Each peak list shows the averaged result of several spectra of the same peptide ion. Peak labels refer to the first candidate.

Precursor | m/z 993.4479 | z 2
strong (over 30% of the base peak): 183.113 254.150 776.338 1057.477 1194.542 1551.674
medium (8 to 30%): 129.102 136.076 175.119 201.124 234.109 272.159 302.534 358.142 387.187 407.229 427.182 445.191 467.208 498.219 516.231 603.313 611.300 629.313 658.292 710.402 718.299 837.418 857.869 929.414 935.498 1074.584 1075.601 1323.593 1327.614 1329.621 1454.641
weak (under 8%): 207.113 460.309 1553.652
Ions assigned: 136.076 [immonium Y] | 175.119 [y1] | 183.113 [b2-18] | 201.124 [b2] | 254.150 [b3-18] | 272.159 [b3] | 358.142 [internal PME] | 718.299 [y5] | 776.338 [y12(2+)] | 857.869 [y13(2+)] | 929.414 [b8] | 1057.477 [y8] | 1194.542 [y9] | 1323.593 [y10] | 1454.641 [y11] | 1551.674 [y12]
Possible peptides:
1. VTAYPMEHPLEC[Carbamidomethyl]YGYR - confident, 99%
Modifications: carbamidomethylation on C12; Molecular formula: C89H128N22O26S2; Monoisotopic mass: 1984.8812 Da; Backbone bonds with an ion: 9 of 15

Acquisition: The sample under study is from Escherichia coli. Dissociation method: HCD.